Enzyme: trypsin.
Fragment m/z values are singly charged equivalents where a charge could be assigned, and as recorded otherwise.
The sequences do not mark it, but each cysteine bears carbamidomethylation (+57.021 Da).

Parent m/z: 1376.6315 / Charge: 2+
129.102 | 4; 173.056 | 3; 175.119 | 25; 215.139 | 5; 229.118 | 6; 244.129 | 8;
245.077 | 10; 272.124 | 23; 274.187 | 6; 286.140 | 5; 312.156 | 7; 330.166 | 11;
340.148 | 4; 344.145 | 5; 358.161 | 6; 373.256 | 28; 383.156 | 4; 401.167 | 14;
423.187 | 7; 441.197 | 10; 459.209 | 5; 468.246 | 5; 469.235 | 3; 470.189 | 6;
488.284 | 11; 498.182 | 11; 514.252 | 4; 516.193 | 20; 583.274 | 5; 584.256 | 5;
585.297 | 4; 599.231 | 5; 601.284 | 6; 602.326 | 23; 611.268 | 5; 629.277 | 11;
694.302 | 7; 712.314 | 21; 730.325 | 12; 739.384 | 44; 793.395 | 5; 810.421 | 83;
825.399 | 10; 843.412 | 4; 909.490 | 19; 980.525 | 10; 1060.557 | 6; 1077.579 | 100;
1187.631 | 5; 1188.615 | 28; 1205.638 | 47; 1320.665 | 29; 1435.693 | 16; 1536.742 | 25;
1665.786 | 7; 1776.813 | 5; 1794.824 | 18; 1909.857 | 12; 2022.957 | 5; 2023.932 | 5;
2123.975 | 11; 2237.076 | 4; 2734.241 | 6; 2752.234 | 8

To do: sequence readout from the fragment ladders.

The precursor has m/z 1376.6315 and charge 2+, which gives a neutral mass of 2751.248 Da.

y-ion series, C-terminus onward, starting at 19.018 (water plus a proton):
y1 175.119: +156.101 = R
y2 274.187: +99.068 = V
y3 373.256: +99.069 = V
y4 488.284: +115.028 = D
y5 602.326: +114.042 = N
y6 739.384: +137.058 = H
y7 810.421: +71.037 = A
y8 909.490: +99.069 = V
y9 980.525: +71.035 = A
y10 1077.579: +97.054 = P
y11 1205.638: +128.059 = Q
y12 1320.665: +115.027 = D
y13 1435.693: +115.028 = D
y14 1536.742: +101.049 = T
y15 1665.786: +129.044 = E
y16 1794.824: +129.038 = E
y17 1909.857: +115.033 = D
y19 2123.975: +214.118 = tentatively L/I + T, order unknown
y20 2237.076: +113.101 = L/I
How far from the last y ion to MH+? 515.18 = an unresolved gap

Reading the b ions from the N-terminus, with a proton (1.007) as the start:
b2 173.056: +172.049 = tentatively D + G, order unknown
b3 272.124: +99.068 = V
b4 401.167: +129.043 = E
b5 516.193: +115.026 = D
b6 629.277: +113.084 = L/I
b7 730.325: +101.048 = T
b8 843.412: +113.087 = L/I

Result: {172.049}VEDLTLDEETDDQPAVAHNDVVR, incomplete where a mass is shown. Any L could be I.

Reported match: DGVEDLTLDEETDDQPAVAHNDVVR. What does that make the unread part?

Gap 172.049 -> DG (172.048)
Peptide mass: 2751.247 Da (calculated).

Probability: 99%
Interpreted peaks:
b2	173.056
y1	175.119
int. LT	215.139
int. VE	229.118
a3	244.129
int. ED	245.077
b3	272.124
y2	274.187
int. GVE	286.140
int. DLT-H2O	312.156
int. DLT	330.166
int. EDL-H2O	340.148
int. VED	344.145
int. EDL	358.161
y3	373.256
b4-H2O	383.156
b4	401.167
int. EDLT	459.209
y4	488.284
b5-H2O	498.182
b5	516.193
y5-NH3	585.297
a6	601.284
y5	602.326
b6-H2O	611.268
b6	629.277
b7-H2O	712.314
b7	730.325
y6	739.384
y7-NH3	793.395
y7	810.421
b8-H2O	825.399
b8	843.412
y8	909.490
y9	980.525
y10-NH3	1060.557
y10	1077.579
y11-H2O	1187.631
y11-NH3	1188.615
y11	1205.638
y12	1320.665
y13	1435.693
y14	1536.742
y15	1665.786
y16-H2O	1776.813
y16	1794.824
y17	1909.857
y19	2123.975
y20	2237.076